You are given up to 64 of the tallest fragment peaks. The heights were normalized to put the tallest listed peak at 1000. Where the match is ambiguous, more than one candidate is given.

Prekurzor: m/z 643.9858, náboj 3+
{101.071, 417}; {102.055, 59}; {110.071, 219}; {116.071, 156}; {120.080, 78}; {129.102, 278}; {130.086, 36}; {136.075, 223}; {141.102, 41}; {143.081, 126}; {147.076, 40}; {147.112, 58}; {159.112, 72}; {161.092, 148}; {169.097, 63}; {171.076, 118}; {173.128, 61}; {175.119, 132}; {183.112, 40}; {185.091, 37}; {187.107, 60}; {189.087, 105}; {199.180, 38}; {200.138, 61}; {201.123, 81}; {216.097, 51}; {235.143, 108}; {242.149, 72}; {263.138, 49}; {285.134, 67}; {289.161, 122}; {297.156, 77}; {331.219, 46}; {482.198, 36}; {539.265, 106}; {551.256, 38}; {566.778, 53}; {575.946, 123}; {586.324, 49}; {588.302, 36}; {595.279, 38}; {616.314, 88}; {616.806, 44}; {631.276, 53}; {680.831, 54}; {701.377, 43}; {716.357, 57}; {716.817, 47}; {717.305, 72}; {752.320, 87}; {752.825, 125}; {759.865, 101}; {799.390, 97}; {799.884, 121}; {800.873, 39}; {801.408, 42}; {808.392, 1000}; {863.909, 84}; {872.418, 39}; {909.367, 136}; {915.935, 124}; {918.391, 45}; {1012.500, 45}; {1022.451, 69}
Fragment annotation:
175.119: y1 +R
331.219: y2 +R
566.778: y8++
616.314: y9++ +V
680.831: y10++ +E
716.357: y11++ +A
759.865: y12++ +S
808.392: y13++ +P
539.265: y13+++
872.418: y14++ +Q
915.935: y15++ +S
187.107: b2 +VS
799.390: y13-H2O++
799.884: y13-NH3++
863.909: y14-NH3++
169.097: b2-H2O
297.156: b3-H2O
159.112: a2
101.071: imm(Q)
102.055: imm(E)
Call: VSQPSAEVWNEN[Deamidated]KERR [tentative]; else VSQPSAEVWN[Deamidated]ENKERR [tentative]
The site of the modification is ambiguous.
Protein match: Golgi-associated RAB2 interactor protein 3 (GARIN3, Q8TC56); Location: 417-432; Species: Homo sapiens

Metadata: The sample is from Homo sapiens. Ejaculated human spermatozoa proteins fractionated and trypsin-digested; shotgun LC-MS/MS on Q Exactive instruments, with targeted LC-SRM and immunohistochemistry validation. Conditions of this sample: material: ejaculated spermatozoa. The protein sample was treated with trypsin for digestion. The spectra were recorded with HCD fragmentation.